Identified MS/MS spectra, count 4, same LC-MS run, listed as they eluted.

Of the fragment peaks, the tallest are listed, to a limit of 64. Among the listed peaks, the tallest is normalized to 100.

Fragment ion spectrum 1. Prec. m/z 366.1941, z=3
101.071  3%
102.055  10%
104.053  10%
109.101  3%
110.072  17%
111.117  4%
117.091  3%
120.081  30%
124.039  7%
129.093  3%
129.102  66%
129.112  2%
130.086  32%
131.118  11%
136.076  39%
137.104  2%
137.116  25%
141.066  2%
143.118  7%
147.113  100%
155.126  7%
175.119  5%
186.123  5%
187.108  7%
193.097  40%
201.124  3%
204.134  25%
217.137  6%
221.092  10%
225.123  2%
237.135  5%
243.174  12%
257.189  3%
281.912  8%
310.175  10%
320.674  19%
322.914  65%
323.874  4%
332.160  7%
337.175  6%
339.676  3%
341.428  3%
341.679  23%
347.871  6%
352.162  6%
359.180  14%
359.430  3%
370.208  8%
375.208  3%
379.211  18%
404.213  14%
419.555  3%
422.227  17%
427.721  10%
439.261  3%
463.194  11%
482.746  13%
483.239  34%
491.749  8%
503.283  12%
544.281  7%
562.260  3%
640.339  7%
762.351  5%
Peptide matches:
1) LQ[Deamidated]DVHVAEGK - probable
2) LQDVHVAEGK via the M+1 peak - unlikely
A deamidated peptide is hard to tell from a heavier isotope of the unmodified one.
Explained peaks, assuming the first:
y1 147.113
y1-H2O 129.102
y9-H2O²⁺ 483.239
y1-NH3 130.086
y2 204.134
y6²⁺ 320.674
immonium H 110.072
y4 404.213
y5 503.283
y8²⁺ 427.721
immonium E 102.055
y7²⁺ 370.208
y2-NH3 187.108
y6 640.339
int(DVH) 352.162
y2-H2O 186.123
b2-H2O 225.123

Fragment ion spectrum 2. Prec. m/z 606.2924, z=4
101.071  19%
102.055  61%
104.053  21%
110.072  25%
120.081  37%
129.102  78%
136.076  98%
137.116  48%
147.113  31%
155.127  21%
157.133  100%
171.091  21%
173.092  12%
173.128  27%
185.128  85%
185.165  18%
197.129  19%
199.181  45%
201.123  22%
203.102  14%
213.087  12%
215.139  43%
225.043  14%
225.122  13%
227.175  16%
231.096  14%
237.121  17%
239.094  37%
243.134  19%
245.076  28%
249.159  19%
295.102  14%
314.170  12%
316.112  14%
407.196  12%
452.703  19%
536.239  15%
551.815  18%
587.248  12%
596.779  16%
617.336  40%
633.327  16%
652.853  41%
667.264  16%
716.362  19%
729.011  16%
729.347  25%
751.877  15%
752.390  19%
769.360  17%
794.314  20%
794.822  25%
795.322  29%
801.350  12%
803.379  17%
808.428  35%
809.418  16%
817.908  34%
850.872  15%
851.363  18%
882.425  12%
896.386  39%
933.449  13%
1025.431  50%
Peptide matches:
1) ELDEATESNEAMGREVN[Deamidated]ALKSK - probable
Explained peaks:
y1-H2O 129.102
a1 102.055
a2 215.139
y12²⁺ 652.853
y11²⁺ 617.336
y15²⁺ 817.908
y1 147.113
immonium M 104.053
b2 243.134
y10²⁺ 551.815
b2-H2O 225.122
y16²⁺ 882.425

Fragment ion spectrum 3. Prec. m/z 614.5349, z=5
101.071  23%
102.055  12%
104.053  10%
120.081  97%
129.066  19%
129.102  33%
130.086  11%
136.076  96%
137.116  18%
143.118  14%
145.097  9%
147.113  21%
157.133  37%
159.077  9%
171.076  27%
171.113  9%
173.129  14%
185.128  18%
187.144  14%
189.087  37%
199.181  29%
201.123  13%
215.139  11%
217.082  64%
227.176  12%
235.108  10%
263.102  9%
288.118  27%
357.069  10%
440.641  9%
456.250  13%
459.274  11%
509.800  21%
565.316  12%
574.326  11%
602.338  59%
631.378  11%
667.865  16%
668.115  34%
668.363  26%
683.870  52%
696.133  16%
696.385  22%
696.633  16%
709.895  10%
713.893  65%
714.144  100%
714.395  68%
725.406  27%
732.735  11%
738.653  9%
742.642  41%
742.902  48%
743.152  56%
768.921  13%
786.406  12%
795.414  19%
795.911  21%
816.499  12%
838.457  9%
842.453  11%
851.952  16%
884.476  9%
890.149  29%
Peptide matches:
1) TDAISEEKLREIFGLYGQTTGKGNVTLK - probable
Explained peaks:
immonium F 120.081
immonium Y 136.076
b2 217.082
y12²⁺ 602.338
y13²⁺ 683.870
a2 189.087
y1-H2O 129.102
y24³⁺ 890.149
b3 288.118
immonium Q 101.071
y1 147.113
b14²⁺+i 795.911
y10²⁺ 509.800
b14²⁺ 795.414
b15²⁺ 851.952
y13³⁺ 456.250
y15²⁺ 768.921
immonium E 102.055
y8 816.499
y11-NH3²⁺ 565.316
b14-H2O²⁺ 786.406
y6 631.378
y1-NH3 130.086
y9²⁺ 459.274
y16²⁺ 842.453

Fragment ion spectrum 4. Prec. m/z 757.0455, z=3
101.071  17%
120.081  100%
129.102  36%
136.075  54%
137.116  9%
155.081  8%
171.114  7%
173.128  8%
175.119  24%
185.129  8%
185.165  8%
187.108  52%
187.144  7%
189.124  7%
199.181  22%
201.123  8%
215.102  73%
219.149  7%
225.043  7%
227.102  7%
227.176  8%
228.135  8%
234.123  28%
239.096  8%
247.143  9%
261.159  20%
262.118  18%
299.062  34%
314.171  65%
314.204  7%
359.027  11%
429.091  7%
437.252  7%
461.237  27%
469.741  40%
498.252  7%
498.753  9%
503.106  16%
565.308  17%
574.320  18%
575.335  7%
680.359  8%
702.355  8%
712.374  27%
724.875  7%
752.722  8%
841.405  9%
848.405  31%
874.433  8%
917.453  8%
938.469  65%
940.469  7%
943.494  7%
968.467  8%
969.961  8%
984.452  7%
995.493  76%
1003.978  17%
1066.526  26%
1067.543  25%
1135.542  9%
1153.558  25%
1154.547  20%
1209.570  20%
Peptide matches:
1) [Acetyl]-DVVFLIDGSQSAGPEFQYVR - probable
Explained peaks:
immonium F 120.081
y8 995.493
y7 938.469
immonium Y 136.075
y7²⁺ 469.741
y5 712.374
y9 1066.526
y10 1153.558
y1 175.119
y4 565.308
immonium Q 101.071
y6 841.405
y10-H2O 1135.542
y8²⁺ 498.252
y3 437.252

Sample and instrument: Sample: Homo sapiens. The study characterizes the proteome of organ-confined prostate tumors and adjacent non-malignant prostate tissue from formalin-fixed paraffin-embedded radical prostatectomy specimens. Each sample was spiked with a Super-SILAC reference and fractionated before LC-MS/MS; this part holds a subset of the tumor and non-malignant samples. Proteolytic enzyme: trypsin. Method used for fragmentation: HCD.